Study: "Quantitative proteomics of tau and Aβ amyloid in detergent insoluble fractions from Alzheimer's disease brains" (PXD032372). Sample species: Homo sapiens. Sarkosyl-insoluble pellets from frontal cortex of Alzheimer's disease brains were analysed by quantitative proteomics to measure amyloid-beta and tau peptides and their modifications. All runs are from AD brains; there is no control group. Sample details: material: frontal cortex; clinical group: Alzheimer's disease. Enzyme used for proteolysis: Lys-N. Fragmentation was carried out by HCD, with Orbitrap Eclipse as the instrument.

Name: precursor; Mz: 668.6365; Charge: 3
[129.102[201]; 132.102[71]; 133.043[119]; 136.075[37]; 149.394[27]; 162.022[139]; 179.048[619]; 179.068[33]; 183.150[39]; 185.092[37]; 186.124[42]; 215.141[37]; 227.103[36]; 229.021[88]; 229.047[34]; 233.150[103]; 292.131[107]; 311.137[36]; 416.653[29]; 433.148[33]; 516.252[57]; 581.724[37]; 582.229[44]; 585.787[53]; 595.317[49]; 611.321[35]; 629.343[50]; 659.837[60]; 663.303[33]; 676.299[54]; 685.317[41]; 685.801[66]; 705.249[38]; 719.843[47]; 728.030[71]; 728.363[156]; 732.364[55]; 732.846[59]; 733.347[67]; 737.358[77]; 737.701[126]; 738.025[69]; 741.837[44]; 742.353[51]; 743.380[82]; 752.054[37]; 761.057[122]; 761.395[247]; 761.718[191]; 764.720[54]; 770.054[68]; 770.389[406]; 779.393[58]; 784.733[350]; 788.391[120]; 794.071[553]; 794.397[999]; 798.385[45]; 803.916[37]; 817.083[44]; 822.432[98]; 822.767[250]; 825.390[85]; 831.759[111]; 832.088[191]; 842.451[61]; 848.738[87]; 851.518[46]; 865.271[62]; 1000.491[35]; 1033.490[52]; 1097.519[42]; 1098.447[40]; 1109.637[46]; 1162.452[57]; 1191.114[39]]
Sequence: KQC(+57.02)VINVPSLC(+57.02)GM(+15.99)DHTE
Reliability: fairly high, 90%
Modified residues: carbamidomethylation on C3, carbamidomethylation on C11 and oxidation on M13
Formula: C81H134N24O29S3
Bond coverage: 6 of 16
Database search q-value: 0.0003
Protein match: Protein kinase C alpha type (PRKCA, P17252)
Residues: 141-157
Order not fixed by the main ion series: K1-V4, P8-L10, G12-E17
Assigned peaks: y6 705.249, y7 865.271, y7++ 433.148, y10 1162.452, y10++ 581.724, b4 516.252, b5 629.343, b6 743.380, b7 842.451, y10-CH4SO 1098.447, b5-H2O 611.321, immonium C(cam) 133.043, y10++ M+1 582.229